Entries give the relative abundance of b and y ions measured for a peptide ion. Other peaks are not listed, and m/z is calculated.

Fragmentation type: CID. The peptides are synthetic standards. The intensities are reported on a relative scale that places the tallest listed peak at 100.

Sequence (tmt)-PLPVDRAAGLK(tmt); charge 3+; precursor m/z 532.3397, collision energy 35
188.64 / 2% = y1(2+)
376.28 / 22% = y1
422.78 / 100% = y6(2+)
440.31 / 26% = b2
454.28 / 26% = b6(2+)
480.30 / 3% = y7(2+)
489.36 / 12% = y2
525.32 / 3% = b8(2+)
546.38 / 20% = y3
553.83 / 4% = b9(2+)
578.36 / 33% = y9(2+)
610.37 / 9% = b10(2+)
617.42 / 12% = y4
634.90 / 7% = y10(2+)
636.43 / 7% = b4
688.46 / 18% = y5
751.46 / 33% = b5
844.56 / 2% = y6
1155.70 / 1% = y9

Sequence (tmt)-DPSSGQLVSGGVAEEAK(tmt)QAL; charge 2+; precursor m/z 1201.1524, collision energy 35
345.20 / 14% = b1
442.25 / 1% = b2
529.28 / 5% = b3
616.31 / 6% = b4
651.37 / 1% = y11(2+)
673.34 / 6% = b5
688.46 / 13% = y4
759.49 / 24% = y5
800.96 / 3% = y14(2+)
801.39 / 38% = b6
888.54 / 21% = y6
914.48 / 48% = b7
1013.55 / 65% = b8
1017.58 / 17% = y7
1029.06 / 16% = y19(2+)
1036.06 / 34% = b17(2+)
1088.61 / 38% = y8
1100.58 / 100% = b9
1135.61 / 35% = b19(2+)
1157.60 / 11% = b10
1187.68 / 4% = y9
1214.62 / 11% = b11
1244.70 / 16% = y10
1301.73 / 36% = y11
1313.69 / 20% = b12
1384.73 / 12% = b13
1388.76 / 88% = y12
1487.83 / 33% = y13
1513.77 / 16% = b14
1600.91 / 16% = y14
1642.81 / 16% = b15
1713.85 / 7% = b16
1728.97 / 3% = y15
1785.99 / 9% = y16
1873.02 / 5% = y17
1960.05 / 2% = y18

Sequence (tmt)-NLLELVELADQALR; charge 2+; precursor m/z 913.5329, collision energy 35
344.21 / 26% = b1
359.24 / 5% = y3
457.30 / 40% = b2
458.25 / 5% = y8(2+)
487.30 / 67% = y4
570.38 / 32% = b3
602.33 / 17% = y5
673.36 / 27% = y6
699.42 / 70% = b4
786.45 / 35% = y7
812.51 / 100% = b5
1014.56 / 41% = y9
1040.62 / 47% = b7
1127.64 / 55% = y10
1153.70 / 36% = b8
1224.74 / 21% = b9
1256.68 / 50% = y11
1339.77 / 65% = b10
1369.77 / 54% = y12
1467.83 / 7% = b11
1482.85 / 22% = y13
1538.86 / 6% = b12
1651.95 / 9% = b13

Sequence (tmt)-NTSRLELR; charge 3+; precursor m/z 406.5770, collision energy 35
175.12 / 14% = y1
209.13 / 1% = y3(2+)
265.67 / 2% = y4(2+)
288.20 / 74% = y2
344.21 / 7% = b1
344.70 / 29% = b4(2+)
387.24 / 25% = y6(2+)
417.25 / 10% = y3
437.76 / 5% = y7(2+)
445.26 / 10% = b2
465.76 / 100% = b6(2+)
522.31 / 24% = b7(2+)
530.33 / 40% = y4
532.29 / 24% = b3
773.46 / 2% = y6

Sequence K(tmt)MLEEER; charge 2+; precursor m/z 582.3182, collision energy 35
175.12 / 15% = y1
304.16 / 86% = y2
430.74 / 2% = b5(2+)
433.20 / 33% = y3
489.31 / 19% = b2
495.26 / 3% = b6(2+)
562.25 / 5% = y4
602.39 / 16% = b3
675.33 / 5% = y5
731.43 / 57% = b4
806.37 / 1% = y6
860.47 / 100% = b5
989.52 / 35% = b6

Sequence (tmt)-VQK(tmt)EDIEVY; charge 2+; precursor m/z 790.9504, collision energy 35
329.24 / 2% = b1
457.30 / 1% = b2
472.30 / 7% = b4(2+)
523.28 / 3% = y4
529.82 / 82% = b5(2+)
586.36 / 11% = b6(2+)
650.88 / 100% = b7(2+)
700.41 / 64% = b8(2+)
943.60 / 1% = b4
1058.62 / 2% = b5
1124.60 / 1% = y7
1171.71 / 2% = b6
1252.66 / 2% = y8
1300.75 / 1% = b7

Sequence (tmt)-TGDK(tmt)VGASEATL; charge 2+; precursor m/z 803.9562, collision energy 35
331.22 / 3% = b1
388.24 / 2% = b2
503.27 / 48% = b3
508.81 / 10% = b6(2+)
544.33 / 19% = b7(2+)
552.83 / 1% = y9(2+)
587.85 / 20% = b8(2+)
638.85 / 17% = y11(2+)
648.32 / 2% = y7
652.37 / 98% = b9(2+)
687.89 / 100% = b10(2+)
738.41 / 80% = b11(2+)
747.39 / 37% = y8
860.52 / 5% = b4
959.59 / 9% = b5
1016.61 / 3% = b6
1087.65 / 6% = b7
1104.65 / 37% = y9
1174.68 / 1% = b8
1219.67 / 2% = y10
1276.69 / 4% = y11
1303.73 / 2% = b9
1374.76 / 2% = b10

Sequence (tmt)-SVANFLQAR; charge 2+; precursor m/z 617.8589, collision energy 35
175.12 / 5% = y1
246.16 / 4% = y2
317.20 / 29% = b1
374.21 / 5% = y3
374.71 / 8% = y6(2+)
416.27 / 23% = b2
459.76 / 4% = y8(2+)
487.30 / 30% = y4
601.35 / 47% = b4
634.37 / 11% = y5
748.41 / 100% = y6
819.45 / 51% = y7
861.50 / 55% = b6
918.52 / 37% = y8
989.56 / 37% = b7
1060.60 / 36% = b8

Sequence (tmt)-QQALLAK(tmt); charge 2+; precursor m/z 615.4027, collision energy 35
358.23 / 36% = b1
376.28 / 40% = y1
436.79 / 1% = y6(2+)
447.31 / 40% = y2
486.29 / 27% = b2
557.32 / 31% = b3
560.40 / 100% = y3
670.41 / 80% = b4
673.48 / 26% = y4
744.52 / 29% = y5
783.49 / 32% = b5
854.53 / 30% = b6
872.58 / 38% = y6

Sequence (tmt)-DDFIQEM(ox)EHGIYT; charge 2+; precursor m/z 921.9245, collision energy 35
345.20 / 3% = b1
460.22 / 14% = b2
590.29 / 6% = y5
607.29 / 6% = b3
692.32 / 51% = y11(2+)
695.81 / 23% = b9(2+)
719.34 / 2% = y6
720.38 / 12% = b4
724.32 / 86% = b10(2+)
780.86 / 74% = b11(2+)
848.44 / 34% = b5
862.40 / 100% = b12(2+)
866.37 / 5% = y7
977.48 / 15% = b6
995.41 / 3% = y8
1123.47 / 2% = y9
1124.51 / 6% = b7
1236.56 / 2% = y10
1253.56 / 17% = b8
1383.62 / 5% = y11
1390.61 / 3% = b9
1498.65 / 2% = y12

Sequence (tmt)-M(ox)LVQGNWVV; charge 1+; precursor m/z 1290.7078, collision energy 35
377.21 / 1% = b1
490.29 / 4% = b2
589.36 / 13% = b3
702.36 / 2% = y6
717.42 / 14% = b4
774.44 / 5% = b5
801.43 / 1% = y7
888.48 / 22% = b6
914.51 / 2% = y8
1074.56 / 59% = b7
1173.63 / 100% = b8